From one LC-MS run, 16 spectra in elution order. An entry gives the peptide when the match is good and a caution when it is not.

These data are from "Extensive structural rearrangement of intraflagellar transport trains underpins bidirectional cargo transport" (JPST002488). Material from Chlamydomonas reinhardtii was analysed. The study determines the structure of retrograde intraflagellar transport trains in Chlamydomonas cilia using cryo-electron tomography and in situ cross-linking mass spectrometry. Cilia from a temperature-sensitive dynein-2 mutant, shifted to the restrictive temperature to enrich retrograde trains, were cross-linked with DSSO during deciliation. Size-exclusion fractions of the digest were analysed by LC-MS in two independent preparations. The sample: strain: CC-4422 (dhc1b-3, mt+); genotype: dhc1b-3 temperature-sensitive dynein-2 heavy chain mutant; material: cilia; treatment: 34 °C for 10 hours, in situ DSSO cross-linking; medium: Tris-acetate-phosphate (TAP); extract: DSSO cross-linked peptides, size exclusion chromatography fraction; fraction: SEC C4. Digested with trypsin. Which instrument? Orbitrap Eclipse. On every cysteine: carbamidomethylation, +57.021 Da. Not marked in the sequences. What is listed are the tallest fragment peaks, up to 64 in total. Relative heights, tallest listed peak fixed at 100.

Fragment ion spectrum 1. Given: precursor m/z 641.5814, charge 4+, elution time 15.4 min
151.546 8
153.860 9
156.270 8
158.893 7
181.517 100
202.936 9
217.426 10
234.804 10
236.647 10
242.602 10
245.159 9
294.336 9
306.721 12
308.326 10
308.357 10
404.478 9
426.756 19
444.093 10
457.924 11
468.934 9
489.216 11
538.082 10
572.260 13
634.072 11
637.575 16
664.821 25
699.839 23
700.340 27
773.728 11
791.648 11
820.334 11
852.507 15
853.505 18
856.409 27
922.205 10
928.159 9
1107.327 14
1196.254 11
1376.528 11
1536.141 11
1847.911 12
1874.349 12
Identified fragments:
| m/z | ion |
|---|---|
| 852.507 | y7 |
| 426.756 | y7++ |
| 572.260 | b11++ |
| 699.839 | b14++ |
| 856.409 | b17++ |
| 700.340 | b14++ 13C |
ID: SGRGEEQGRADALAQGQPVQKPQR (prob. 60%); alternatively none of these (prob. 40%)

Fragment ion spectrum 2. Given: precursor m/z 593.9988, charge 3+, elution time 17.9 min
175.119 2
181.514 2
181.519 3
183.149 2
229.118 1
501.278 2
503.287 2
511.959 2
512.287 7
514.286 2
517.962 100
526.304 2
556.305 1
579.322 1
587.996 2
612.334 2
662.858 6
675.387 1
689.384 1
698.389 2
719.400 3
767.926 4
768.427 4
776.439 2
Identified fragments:
| m/z | ion |
|---|---|
| 175.119 | y1 |
| 501.278 | y5 |
| 514.286 | y10++ |
| 776.439 | y15++ |
| 517.962 | y15+++ |
| 556.305 | y16+++ |
| 229.118 | b2 |
| 767.926 | b15++ |
| 612.334 | y12-NH3++ |
| 662.858 | y13-NH3++ |
| 719.400 | y14-NH3++ |
| 587.996 | parent-H2O+++ |
| 768.427 | b15++ 13C |
ID: IDPLTGRPTTARPASAR (prob. 90%)

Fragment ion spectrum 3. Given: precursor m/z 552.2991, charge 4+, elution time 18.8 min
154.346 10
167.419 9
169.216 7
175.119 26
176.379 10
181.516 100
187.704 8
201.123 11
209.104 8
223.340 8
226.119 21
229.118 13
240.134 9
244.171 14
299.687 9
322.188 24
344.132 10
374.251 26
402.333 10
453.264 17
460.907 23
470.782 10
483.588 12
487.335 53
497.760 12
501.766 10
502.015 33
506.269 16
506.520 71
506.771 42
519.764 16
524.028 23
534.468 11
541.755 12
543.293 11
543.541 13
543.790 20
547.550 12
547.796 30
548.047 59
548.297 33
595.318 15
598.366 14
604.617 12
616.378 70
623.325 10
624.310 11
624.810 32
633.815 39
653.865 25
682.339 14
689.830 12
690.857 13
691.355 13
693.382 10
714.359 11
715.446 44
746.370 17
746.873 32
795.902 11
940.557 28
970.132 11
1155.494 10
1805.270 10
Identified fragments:
| m/z | ion |
|---|---|
| 175.119 | y1 |
| 374.251 | y3 |
| 487.335 | y4 |
| 244.171 | y4++ |
| 616.378 | y5 |
| 715.446 | y6 |
| 940.557 | y8 |
| 470.782 | y8++ |
| 653.865 | y11++ |
| 595.318 | y15+++ |
| 506.269 | y17++++ |
| 524.028 | y18++++ |
| 322.188 | b3 |
| 624.310 | b6 |
| 633.815 | b11++ |
| 682.339 | b12++ |
| 746.370 | b13++ |
| 795.902 | b14++ |
| 598.366 | y5-H2O |
| 299.687 | y5-H2O++ |
| 624.810 | b11-H2O++ |
| 547.796 | parent-H2O++++ |
| 548.047 | parent-NH3++++ |
| 201.123 | int. VE-CO |
| 209.104 | int. AH |
| 226.119 | int. QP |
| 229.118 | int. VE |
| 548.297 | parent-NH3++++ 13C |
ID: LAHTSNLYHTQPQVELAKR (prob. 99%)

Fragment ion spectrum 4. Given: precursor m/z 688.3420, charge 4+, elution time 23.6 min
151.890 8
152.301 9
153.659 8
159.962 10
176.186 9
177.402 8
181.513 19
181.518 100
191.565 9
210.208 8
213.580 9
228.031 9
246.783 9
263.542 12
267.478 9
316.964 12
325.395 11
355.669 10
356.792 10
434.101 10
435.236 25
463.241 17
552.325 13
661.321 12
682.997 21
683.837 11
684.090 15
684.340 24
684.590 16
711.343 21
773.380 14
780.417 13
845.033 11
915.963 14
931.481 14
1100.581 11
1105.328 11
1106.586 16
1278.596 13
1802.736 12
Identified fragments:
| m/z | ion |
|---|---|
| 435.236 | y3 |
| 931.481 | y7 |
| 711.343 | y12++ |
| 552.325 | b6 |
| 780.417 | b8 |
| 683.837 | parent-H2O++++ |
| 684.090 | parent-NH3++++ |
| 684.340 | parent-NH3++++ 13C |
| 684.590 | parent-NH3++++ 13C2 |
ID: ARPGLGPMPLDSHTSSSQPQRDPYR (prob. 60%); alternatively none of these (prob. 40%)

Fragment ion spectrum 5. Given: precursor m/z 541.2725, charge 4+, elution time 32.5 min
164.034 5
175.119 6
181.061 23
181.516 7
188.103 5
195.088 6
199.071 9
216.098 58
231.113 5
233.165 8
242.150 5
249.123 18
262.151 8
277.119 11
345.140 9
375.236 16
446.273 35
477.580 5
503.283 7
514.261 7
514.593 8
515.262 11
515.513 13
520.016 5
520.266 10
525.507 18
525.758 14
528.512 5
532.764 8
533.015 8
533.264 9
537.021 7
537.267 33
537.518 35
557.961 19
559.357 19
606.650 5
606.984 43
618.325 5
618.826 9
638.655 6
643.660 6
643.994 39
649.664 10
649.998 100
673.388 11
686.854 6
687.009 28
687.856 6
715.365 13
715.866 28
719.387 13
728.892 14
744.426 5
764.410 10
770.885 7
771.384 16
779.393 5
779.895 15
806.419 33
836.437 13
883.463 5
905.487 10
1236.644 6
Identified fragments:
| m/z | ion |
|---|---|
| 175.119 | y1 |
| 262.151 | y2 |
| 375.236 | y3 |
| 446.273 | y4 |
| 559.357 | y5 |
| 719.387 | y6 |
| 806.419 | y7 |
| 905.487 | y8 |
| 618.325 | y11++ |
| 686.854 | y12++ |
| 715.365 | y13++ |
| 779.393 | y14++ |
| 606.650 | y16+++ |
| 649.664 | y17+++ |
| 216.098 | b2 |
| 345.140 | b3 |
| 770.885 | y14-NH3++ |
| 199.071 | b2-NH3 |
| 188.103 | a2 |
| 537.021 | parent-NH3++++ |
ID: SQEFLQGHSDKVSCLALSR (prob. 99%)

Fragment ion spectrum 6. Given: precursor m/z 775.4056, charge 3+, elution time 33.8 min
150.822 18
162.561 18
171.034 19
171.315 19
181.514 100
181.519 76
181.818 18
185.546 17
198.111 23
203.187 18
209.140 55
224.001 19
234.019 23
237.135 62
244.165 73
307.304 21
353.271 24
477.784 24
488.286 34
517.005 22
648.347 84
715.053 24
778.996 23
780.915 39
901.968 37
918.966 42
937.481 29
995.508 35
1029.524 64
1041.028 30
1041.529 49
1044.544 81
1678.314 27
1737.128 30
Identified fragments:
| m/z | ion |
|---|---|
| 244.165 | y2 |
| 488.286 | y4 |
| 1029.524 | y9 |
| 1044.544 | y18++ |
| 237.135 | b2 |
| 648.347 | b11++ |
| 918.966 | b16++ |
| 1041.028 | b18++ |
| 209.140 | a2 |
| 1041.529 | b18++ 13C |
ID: HVVSEHLKDLHPDLSEPFPK (prob. 60%); alternatively none of these (prob. 40%)

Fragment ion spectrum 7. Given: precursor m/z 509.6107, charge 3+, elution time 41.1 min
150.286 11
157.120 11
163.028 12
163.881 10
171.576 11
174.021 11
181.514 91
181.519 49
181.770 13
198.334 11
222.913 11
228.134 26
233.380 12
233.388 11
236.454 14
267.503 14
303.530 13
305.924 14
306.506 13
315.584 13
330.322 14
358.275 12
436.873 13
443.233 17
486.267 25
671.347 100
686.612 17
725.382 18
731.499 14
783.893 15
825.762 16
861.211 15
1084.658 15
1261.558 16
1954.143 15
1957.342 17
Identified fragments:
| m/z | ion |
|---|---|
| 486.267 | y5 |
| 671.347 | y7 |
| 228.134 | b2 |
| 725.382 | b7-H2O |
ID: INVESISLGQGQGPK (prob. 60%); alternatively none of these (prob. 40%)

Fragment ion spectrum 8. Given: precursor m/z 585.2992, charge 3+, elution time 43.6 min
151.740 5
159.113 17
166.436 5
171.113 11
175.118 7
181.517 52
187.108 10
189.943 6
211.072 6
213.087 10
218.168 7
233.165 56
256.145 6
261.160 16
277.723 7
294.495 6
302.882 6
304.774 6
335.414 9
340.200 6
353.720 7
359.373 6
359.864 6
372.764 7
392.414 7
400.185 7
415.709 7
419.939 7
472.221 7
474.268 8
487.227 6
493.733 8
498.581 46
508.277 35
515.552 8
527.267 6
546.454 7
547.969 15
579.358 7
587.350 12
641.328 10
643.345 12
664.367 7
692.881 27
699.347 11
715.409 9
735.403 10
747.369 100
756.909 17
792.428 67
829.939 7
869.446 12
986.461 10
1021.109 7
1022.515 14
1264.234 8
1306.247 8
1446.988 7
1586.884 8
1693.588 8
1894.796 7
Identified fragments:
| m/z | ion |
|---|---|
| 508.277 | y4 |
| 664.367 | y6 |
| 735.403 | y7 |
| 1022.515 | y10 |
| 641.328 | y12++ |
| 747.369 | y14++ |
| 498.581 | y14+++ |
| 261.160 | b2 |
| 340.200 | b3-H2O |
| 233.165 | a2 |
| 472.221 | int. PDMK |
ID: LFPDMKTDAAGVPTYK (prob. 90%)

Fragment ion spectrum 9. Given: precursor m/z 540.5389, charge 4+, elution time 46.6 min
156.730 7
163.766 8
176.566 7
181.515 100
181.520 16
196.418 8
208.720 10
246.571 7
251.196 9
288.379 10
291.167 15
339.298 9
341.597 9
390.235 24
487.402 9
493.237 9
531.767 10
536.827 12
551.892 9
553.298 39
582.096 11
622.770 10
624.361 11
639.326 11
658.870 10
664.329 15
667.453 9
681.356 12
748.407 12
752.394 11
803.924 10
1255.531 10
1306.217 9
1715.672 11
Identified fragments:
| m/z | ion |
|---|---|
| 291.167 | y3 |
| 390.235 | y4 |
| 553.298 | y5 |
| 681.356 | y6 |
| 752.394 | y7 |
| 624.361 | b10++ |
| 803.924 | b13++ |
| 664.329 | y6-NH3 |
ID: IFREEKLIFACAQYVSGK (prob. 90%)

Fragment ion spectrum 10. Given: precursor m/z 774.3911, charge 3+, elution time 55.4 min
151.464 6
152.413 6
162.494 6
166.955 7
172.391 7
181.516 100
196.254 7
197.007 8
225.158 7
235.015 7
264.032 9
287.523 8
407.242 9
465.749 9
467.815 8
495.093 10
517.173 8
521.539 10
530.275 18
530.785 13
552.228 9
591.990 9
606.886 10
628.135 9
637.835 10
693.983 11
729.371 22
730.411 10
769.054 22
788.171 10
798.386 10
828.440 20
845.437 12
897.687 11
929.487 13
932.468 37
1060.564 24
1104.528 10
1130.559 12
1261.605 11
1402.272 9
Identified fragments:
| m/z | ion |
|---|---|
| 730.411 | y6 |
| 845.437 | y7 |
| 932.468 | y8 |
| 1060.564 | y9 |
| 530.785 | y9++ |
| 530.275 | b4 |
| 729.371 | b6 |
| 828.440 | b7 |
| 929.487 | b8 |
| 1130.559 | b10 |
| 1261.605 | b11 |
ID: RMEIAQVTSNMKSDLEALER (prob. 90%)

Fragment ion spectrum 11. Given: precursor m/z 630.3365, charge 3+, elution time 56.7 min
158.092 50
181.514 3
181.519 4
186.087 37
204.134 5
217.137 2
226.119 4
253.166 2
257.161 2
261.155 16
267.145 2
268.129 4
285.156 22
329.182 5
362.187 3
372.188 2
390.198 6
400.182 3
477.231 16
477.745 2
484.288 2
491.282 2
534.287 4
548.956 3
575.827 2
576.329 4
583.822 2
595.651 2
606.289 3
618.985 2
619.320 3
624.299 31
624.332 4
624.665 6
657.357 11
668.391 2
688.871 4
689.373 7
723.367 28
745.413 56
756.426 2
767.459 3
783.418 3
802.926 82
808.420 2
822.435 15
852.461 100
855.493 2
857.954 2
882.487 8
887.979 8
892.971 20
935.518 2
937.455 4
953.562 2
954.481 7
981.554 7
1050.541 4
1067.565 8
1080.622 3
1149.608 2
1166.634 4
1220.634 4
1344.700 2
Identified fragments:
| m/z | ion |
|---|---|
| 204.134 | y2 |
| 261.155 | y3 |
| 390.198 | y4 |
| 477.231 | y5 |
| 624.299 | y6 |
| 723.367 | y7 |
| 362.187 | y7++ |
| 822.435 | y8 |
| 935.518 | y9 |
| 1220.634 | y12 |
| 688.871 | y13++ |
| 745.413 | y14++ |
| 802.926 | y15++ |
| 852.461 | y16++ |
| 887.979 | y17++ |
| 186.087 | b2 |
| 285.156 | b3 |
| 400.182 | b4 |
| 954.481 | b9 |
| 477.745 | b9++ |
| 1067.565 | b10 |
| 534.287 | b10++ |
| 1166.634 | b11 |
| 583.822 | b11++ |
| 372.188 | y4-H2O |
| 606.289 | y6-H2O |
| 267.145 | b3-H2O |
| 268.129 | b3-NH3 |
| 937.455 | b9-NH3 |
| 1050.541 | b10-NH3 |
| 1149.608 | b11-NH3 |
| 158.092 | a2 |
| 257.161 | a3 |
| 624.332 | parent-H2O+++ |
| 624.665 | parent-NH3+++ |
| 484.288 | int. VDIR |
ID: NAVDIRPGMIVVFSEGGK (prob. 99%)

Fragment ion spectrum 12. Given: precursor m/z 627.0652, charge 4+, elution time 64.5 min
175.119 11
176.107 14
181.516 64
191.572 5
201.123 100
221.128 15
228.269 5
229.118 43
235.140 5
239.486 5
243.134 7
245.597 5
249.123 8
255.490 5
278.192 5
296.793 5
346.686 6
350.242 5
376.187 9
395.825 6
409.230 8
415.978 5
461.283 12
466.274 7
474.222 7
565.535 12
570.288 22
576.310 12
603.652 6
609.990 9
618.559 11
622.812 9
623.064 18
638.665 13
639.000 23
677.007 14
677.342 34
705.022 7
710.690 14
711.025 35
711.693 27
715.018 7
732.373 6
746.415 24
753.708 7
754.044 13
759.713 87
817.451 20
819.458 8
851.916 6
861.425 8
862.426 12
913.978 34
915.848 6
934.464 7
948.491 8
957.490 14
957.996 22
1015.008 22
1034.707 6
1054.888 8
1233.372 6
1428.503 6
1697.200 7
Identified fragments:
| m/z | ion |
|---|---|
| 175.119 | y1 |
| 461.283 | y4 |
| 576.310 | y5 |
| 746.415 | y7 |
| 817.451 | y8 |
| 409.230 | y8++ |
| 913.978 | y16++ |
| 957.490 | y17++ |
| 638.665 | y17+++ |
| 1015.008 | y18++ |
| 677.007 | y18+++ |
| 710.690 | y19+++ |
| 759.713 | y20+++ |
| 229.118 | b2 |
| 376.187 | b3 |
| 948.491 | y17-H2O++ |
| 201.123 | a2 |
| 622.812 | parent-NH3++++ |
| 221.128 | int. FT-CO |
| 249.123 | int. FT |
| 623.064 | parent-NH3++++ 13C |
| 639.000 | y17+++ 13C |
| 677.342 | y18+++ 13C |
| 711.025 | y19+++ 13C |
| 957.996 | y17++ 13C |
ID: DIFTDSPNVRWEDIAGLDSAKR (prob. 90%)

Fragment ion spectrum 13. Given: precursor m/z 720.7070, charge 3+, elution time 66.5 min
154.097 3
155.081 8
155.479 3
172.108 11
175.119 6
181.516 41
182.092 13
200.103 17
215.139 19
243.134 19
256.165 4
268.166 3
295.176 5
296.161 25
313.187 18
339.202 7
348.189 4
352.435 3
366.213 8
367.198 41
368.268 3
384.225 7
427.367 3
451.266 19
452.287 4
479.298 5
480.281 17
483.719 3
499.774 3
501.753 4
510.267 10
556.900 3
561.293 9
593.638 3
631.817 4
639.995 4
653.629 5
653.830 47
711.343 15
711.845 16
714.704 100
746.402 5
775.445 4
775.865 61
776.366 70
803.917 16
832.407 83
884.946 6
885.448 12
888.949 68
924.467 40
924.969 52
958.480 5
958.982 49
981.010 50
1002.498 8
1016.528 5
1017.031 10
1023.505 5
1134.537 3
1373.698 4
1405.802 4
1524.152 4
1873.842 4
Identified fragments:
| m/z | ion |
|---|---|
| 175.119 | y1 |
| 451.266 | y3 |
| 510.267 | y8++ |
| 653.830 | y10++ |
| 711.343 | y11++ |
| 775.865 | y12++ |
| 832.407 | y13++ |
| 888.949 | y14++ |
| 924.467 | y15++ |
| 981.010 | y16++ |
| 1016.528 | y17++ |
| 200.103 | b2 |
| 313.187 | b3 |
| 384.225 | b4 |
| 1002.498 | y8-NH3 |
| 501.753 | y8-NH3++ |
| 182.092 | b2-H2O |
| 295.176 | b3-H2O |
| 296.161 | b3-NH3 |
| 366.213 | b4-H2O |
| 367.198 | b4-NH3 |
| 479.298 | b5-H2O |
| 480.281 | b5-NH3 |
| 1023.505 | b9-NH3 |
| 172.108 | a2 |
| 714.704 | parent-H2O+++ |
| 215.139 | int. IE-CO |
| 243.134 | int. IE |
| 256.165 | int. ALA |
| 711.845 | y11++ 13C |
| 776.366 | y12++ 13C |
| 924.969 | y15++ 13C |
| 1017.031 | y17++ 13C |
ID: QALALIEDWTPAERDYLR (prob. 99%)

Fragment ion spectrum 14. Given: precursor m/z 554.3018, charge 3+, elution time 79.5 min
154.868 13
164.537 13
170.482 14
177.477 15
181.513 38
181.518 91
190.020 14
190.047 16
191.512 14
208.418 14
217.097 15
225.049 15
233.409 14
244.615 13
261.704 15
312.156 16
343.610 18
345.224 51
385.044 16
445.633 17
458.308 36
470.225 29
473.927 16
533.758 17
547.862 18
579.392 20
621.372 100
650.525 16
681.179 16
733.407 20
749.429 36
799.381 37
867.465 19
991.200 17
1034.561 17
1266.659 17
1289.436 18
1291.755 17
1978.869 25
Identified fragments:
| m/z | ion |
|---|---|
| 345.224 | y3 |
| 458.308 | y4 |
| 621.372 | y5 |
| 749.429 | y6 |
| 1034.561 | y9 |
| 799.381 | b8 |
| 312.156 | b3-H2O |
| 470.225 | int. PSLGD |
ID: LSEPSLGDLQYILGR (prob. 90%)

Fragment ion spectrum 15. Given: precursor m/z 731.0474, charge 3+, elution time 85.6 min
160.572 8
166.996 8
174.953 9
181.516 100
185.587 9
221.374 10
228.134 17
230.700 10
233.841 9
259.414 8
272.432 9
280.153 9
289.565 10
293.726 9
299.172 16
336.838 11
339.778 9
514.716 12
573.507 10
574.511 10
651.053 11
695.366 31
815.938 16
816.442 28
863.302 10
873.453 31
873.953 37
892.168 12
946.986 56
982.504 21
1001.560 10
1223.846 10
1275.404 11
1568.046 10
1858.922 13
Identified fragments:
| m/z | ion |
|---|---|
| 695.366 | y11++ |
| 815.938 | y13++ |
| 873.453 | y14++ |
| 946.986 | y15++ |
| 982.504 | y16++ |
| 228.134 | b3 |
| 299.172 | b4 |
| 816.442 | y13++ 13C |
| 873.953 | y14++ 13C |
ID: GGLAFDQLPWFSVAERLER (prob. 90%)

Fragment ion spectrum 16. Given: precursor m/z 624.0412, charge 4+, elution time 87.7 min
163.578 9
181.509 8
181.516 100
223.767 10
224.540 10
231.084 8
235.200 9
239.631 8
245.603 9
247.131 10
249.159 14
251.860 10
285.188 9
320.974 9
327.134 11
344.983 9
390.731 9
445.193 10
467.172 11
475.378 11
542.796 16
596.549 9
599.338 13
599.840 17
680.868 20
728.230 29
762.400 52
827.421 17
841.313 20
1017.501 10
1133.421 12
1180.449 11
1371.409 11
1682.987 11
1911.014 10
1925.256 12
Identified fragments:
| m/z | ion |
|---|---|
| 542.796 | y10++ |
| 599.338 | y11++ |
| 680.868 | y12++ |
| 762.400 | y13++ |
| 728.230 | b6 |
| 841.313 | b7 |
| 1133.421 | b9 |
| 599.840 | y11++ 13C |
ID: CHGEEDLEYYIM[+15.9949]EAGHILGLK (prob. 90%)